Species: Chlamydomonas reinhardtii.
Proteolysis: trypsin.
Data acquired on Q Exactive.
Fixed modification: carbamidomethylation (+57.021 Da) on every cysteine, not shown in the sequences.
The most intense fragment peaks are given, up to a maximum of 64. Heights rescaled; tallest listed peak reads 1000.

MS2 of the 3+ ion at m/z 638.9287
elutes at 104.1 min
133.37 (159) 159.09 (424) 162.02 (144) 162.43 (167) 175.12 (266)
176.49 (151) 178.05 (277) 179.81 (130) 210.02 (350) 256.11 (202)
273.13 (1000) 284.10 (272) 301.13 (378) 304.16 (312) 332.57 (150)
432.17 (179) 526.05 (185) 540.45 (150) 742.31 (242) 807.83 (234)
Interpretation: NWMWYDADDEREER
Chance of being right: 0.90
Chemical formula: C82H111N23O29S; Precursor error: +0.2 ppm; Intensity explained: 62%; Cleavages seen: 4 of 13; Species: Chlamydomonas reinhardtii; Measured neutral mass: 1913.764 Da
What each peak is: 175.12 = y1, 304.16 = y2, 742.31 = y11++, 807.83 = y12++, 301.13 = b2, 432.17 = b3, 284.10 = b2-NH3, 273.13 = a2, 159.09 = imm W